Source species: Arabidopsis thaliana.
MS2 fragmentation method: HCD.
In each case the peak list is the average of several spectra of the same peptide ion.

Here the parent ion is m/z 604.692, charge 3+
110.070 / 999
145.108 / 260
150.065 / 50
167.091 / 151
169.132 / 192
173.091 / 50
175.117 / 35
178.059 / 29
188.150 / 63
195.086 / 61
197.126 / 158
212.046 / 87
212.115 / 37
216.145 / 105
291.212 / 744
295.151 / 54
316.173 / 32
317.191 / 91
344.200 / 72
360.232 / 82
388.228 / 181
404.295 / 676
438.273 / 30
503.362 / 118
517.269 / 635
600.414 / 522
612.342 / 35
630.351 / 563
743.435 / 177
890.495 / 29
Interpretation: [iTRAQ4plex]-ATAELLFGAGHPVIK[iTRAQ4plex]
Confidence: 99%
Lower-ranked matches: none found
Molecular formula: C79[13C]6H138N20[15N]2O21
Bond coverage: 11 of 14
Order taken from the database: G8-H11
What each peak is: immonium H at 110.070, tag ion at 145.108, int GH-CO at 167.091, int PV-CO at 169.132, int TA at 173.091, a1 at 188.150, int GH at 195.086, int PV at 197.126, b1 at 216.145, y1 at 291.212, b2 at 317.191, a3 at 360.232, b3 at 388.228, y2 at 404.295, y3 at 503.362, b4 at 517.269, y4 at 600.414, b5-H2O at 612.342, b5 at 630.351, b6 at 743.435, b7 at 890.495